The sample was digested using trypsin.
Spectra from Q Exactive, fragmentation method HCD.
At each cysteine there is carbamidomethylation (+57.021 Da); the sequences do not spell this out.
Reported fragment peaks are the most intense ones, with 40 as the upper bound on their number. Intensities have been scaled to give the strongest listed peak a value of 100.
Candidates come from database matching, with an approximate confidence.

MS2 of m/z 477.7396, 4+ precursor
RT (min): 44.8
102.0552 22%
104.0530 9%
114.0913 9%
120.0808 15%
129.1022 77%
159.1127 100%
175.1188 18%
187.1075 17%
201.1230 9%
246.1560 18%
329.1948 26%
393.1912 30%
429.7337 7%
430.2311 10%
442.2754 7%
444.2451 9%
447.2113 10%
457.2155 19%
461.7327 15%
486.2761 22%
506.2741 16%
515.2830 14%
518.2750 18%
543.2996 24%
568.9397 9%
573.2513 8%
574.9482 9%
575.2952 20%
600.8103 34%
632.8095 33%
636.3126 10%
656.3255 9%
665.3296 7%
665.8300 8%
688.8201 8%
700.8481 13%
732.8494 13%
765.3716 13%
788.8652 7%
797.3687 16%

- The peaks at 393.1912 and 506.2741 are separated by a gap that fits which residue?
  gap=113.0829; residue=leucine or isoleucine (L/I); residue mass=113.0841

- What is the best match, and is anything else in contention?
  1. SVKEAEDNIREMLM[+15.9949]AR (prob. 0.99)

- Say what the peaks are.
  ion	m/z
immonium E	102.06
immonium M	104.05
a2	159.11
y1	175.12
b2	187.11
y2	246.16
y3-CH4SO	329.19
y3	393.19
y7-CH4SO^2	429.73
y4-CH4SO	442.28
b4	444.25
y7^2	461.73
y8-CH4SO^2	486.28
y4	506.27
b5	515.28
y8^2	518.28
y9-CH4SO^2	543.30
y9^2	575.30
y10-CH4SO^2	600.81
y10^2	632.81
b11^2	636.31
y11-NH3^2	688.82
y12-CH4SO^2	700.85
y12^2	732.85
y13-CH4SO^2	765.37
y13^2	797.37

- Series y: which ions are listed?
  y1, y2, y3, y4, y7, y8, y9, y10, y12 and y13.

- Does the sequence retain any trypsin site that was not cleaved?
  2 missed: after K3 and R10.

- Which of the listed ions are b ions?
  b2, b4, b5 and b11.

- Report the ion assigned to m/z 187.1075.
  m/z 187.1075: b2, the first 2 residues (SV), charge 1+.